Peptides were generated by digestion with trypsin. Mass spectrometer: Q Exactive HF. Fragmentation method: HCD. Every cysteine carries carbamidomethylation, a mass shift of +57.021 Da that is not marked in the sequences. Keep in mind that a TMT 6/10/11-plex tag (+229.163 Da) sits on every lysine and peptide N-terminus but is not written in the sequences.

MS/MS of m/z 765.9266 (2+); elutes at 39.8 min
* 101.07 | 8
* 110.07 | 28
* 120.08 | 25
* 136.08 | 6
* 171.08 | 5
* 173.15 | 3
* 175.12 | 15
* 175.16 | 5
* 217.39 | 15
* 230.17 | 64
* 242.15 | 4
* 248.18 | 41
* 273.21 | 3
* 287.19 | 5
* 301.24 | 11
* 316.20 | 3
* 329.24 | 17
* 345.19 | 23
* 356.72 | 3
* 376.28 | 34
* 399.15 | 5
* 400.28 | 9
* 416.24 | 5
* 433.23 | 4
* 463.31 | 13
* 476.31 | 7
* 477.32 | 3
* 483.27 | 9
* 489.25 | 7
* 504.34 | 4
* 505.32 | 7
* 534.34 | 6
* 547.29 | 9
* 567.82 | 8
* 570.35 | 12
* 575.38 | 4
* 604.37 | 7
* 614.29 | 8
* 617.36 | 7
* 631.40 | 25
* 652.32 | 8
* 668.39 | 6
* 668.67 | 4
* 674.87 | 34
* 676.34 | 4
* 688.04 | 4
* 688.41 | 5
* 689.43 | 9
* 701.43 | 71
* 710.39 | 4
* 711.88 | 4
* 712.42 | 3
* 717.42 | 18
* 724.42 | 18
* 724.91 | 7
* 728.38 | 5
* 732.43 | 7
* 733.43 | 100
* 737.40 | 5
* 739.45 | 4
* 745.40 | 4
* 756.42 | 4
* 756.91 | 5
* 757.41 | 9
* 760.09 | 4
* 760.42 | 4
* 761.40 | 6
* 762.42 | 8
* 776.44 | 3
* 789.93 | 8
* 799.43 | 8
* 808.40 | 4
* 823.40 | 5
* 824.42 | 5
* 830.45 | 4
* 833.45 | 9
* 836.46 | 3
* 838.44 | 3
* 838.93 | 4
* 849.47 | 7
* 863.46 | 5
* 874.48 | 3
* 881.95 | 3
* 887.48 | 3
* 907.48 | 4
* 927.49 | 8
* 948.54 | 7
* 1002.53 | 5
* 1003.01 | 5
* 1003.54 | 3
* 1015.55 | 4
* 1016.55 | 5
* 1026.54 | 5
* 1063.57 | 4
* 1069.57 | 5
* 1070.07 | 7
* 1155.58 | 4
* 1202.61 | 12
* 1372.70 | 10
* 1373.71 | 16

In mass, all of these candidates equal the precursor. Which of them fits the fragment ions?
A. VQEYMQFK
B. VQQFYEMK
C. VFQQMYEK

Candidate C: VFQQMYEK.

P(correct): 0.99
Explained peaks: {"101.07": "Q immonium", "120.08": "F immonium", "136.08": "Y immonium", "230.17": "whole tag", "301.24": "a1", "329.24": "b1", "376.28": "y1", "476.31": "b2", "505.32": "y2", "604.37": "b3", "668.39": "y3", "732.43": "b4", "756.91": "prec-H2O²⁺", "757.41": "prec-NH3²⁺", "799.43": "y4", "863.46": "b5", "927.49": "y5", "1026.54": "b6", "1155.58": "b7", "1202.61": "y7"}